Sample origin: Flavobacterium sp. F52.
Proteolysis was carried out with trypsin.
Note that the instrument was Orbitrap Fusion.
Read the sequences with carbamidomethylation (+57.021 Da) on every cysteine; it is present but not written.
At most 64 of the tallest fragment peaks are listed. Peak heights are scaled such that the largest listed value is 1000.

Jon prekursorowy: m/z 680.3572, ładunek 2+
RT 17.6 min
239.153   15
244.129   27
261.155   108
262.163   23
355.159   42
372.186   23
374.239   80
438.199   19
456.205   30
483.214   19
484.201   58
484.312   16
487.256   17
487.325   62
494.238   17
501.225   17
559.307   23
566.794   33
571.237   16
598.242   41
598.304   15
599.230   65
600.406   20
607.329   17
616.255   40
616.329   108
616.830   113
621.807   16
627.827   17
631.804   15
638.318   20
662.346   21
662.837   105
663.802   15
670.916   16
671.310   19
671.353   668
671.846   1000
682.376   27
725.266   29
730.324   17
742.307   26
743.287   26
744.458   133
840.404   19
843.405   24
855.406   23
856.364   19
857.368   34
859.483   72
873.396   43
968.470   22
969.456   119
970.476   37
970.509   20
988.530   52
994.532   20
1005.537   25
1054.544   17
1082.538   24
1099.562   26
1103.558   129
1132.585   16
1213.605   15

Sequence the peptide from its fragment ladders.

Charge 2+ and m/z 680.3572 put the neutral mass of the precursor at 1358.700 Da.

Reading the y ions from the C-terminus, with water plus a proton (19.018) as the start:
y2 261.155: +242.137 = possibly E + L/I, or K + N (order not shown)
y3 374.239: +113.084 = L/I
y4 487.325: +113.086 = L/I
y5 600.406: +113.081 = L/I
y7 744.458: +144.052 = possibly G + S (order not shown)
y8 859.483: +115.025 = D
y9 988.530: +129.047 = E
y10 1103.558: +115.028 = D
The whole peptide (MH+) lies 256.15 above the last y ion, matching possibly K + Q (order not shown)

Reading the b ions from the N-terminus, with a proton (1.007) as the start:
b 372.186: +371.179 = a gap (residues unknown)
b 501.225: +129.039 = E
b 616.255: +115.030 = D
b 873.396: +257.141 = possibly E + K, or R + T (order not shown)
b 1099.562: +226.166 = maybe L/I + L/I
b 1213.605: +114.043 = N
Delta (MH+ - H2O - last b): 128.09 = K

Together the steps give [256.15]DED[144.052]LLLNK, with each open stretch written as its mass. Mass does not tell L from I, so L stands for either.

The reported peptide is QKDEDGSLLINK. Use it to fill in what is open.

256.15 = QK (calculated 256.154)
144.052 = GS (calculated 144.053)
The whole peptide comes to 1358.704 Da, against 1358.700 measured.

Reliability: 0.99
Matched peaks:
b2-H2O	239.153
y2-NH3	244.129
y2	261.155
b3-NH3	355.159
b3	372.186
y3	374.239
b4-H2O	483.214
b4-NH3	484.201
y4	487.325
b4	501.225
b5-H2O	598.242
b11-H2O(2+)	598.304
b5-NH3	599.230
y5	600.406
y11-H2O(2+)	607.329
b5	616.255
y11(2+)	616.329
y11(2+) 13C	616.830
prec-H2O(2+)	671.353
prec-NH3(2+)	671.846
b7-H2O	742.307
b7-NH3	743.287
y7	744.458
b8-NH3	856.364
y8	859.483
b8	873.396
b9-H2O	968.470
b9-NH3	969.456
y9-H2O	970.509
y9	988.530
b10-NH3	1082.538
b10	1099.562
y10	1103.558
b11	1213.605